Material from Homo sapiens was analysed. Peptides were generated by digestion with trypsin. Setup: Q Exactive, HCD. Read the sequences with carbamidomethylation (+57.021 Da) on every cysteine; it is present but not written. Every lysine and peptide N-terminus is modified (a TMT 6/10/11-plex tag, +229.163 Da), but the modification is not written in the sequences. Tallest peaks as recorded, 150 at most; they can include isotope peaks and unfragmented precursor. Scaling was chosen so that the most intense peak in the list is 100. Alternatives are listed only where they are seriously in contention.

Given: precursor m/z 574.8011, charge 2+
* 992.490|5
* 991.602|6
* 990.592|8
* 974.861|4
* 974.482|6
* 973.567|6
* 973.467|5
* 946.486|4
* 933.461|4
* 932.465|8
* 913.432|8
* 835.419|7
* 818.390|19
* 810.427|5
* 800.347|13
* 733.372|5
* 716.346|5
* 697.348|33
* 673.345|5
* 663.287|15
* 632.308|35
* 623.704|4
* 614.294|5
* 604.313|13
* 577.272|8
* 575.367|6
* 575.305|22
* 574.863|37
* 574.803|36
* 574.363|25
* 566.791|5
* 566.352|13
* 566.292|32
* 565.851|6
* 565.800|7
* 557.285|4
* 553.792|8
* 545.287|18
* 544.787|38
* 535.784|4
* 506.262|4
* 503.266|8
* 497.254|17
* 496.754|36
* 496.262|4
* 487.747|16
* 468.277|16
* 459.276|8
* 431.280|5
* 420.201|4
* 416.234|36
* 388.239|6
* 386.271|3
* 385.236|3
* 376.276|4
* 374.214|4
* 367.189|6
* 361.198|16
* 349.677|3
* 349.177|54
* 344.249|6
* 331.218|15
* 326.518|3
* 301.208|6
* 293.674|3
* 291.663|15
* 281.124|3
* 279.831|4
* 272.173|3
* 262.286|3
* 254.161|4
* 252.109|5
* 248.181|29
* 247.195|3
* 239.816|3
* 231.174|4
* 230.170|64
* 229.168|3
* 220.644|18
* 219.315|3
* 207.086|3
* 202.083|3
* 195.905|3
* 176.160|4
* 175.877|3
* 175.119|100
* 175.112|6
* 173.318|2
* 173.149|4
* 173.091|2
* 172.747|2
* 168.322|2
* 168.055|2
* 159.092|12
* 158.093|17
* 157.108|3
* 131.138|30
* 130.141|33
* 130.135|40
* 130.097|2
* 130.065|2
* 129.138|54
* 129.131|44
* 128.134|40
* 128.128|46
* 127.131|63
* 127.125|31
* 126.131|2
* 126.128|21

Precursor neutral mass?
Computed: 1147.588 Da. Method: (m/z − 1.00728) × 2.

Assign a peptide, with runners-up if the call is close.
ADSEWRR
Estimated probability: 0.90
Other possibilities: nothing close

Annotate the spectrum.
175.12 is y1 | 230.17 is whole tag | 127.13 is reporter | 129.14 is reporter | 128.13 is reporter | 129.13 is reporter | 128.13 is reporter | 130.14 is reporter | 574.80 is prec^2+ | 416.23 is b2 | 632.31 is b4 | 130.14 is reporter | 566.29 is prec-17^2+ | 127.13 is reporter | 131.14 is reporter | 575.31 is prec^2+ isotope | 126.13 is reporter | 818.39 is b5 | 158.09 is y1-17 | 487.75 is b6^2+ | 331.22 is y2 | 604.31 is a4 | 159.09 is imm. W | 503.27 is b3 | 565.80 is prec-18^2+ | 367.19 is y5^2+ | 974.48 is b6 | 301.21 is b1 | 388.24 is a2 | 614.29 is b4-18 | 716.35 is y5-17 | 566.79 is prec-17^2+ isotope | 733.37 is y5 | 231.17 is whole tag isotope | 157.11 is y1-18 | 126.13 is reporter

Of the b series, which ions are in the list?
b1, b2, b3, b4, b5 and b6.

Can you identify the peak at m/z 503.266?
The peak at m/z 503.266 comes from b3, that is, the first 3 residues (ADS), charge 1+.

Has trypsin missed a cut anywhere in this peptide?
Missed sites: 1, after R6.

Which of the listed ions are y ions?
y1, y2 and y5.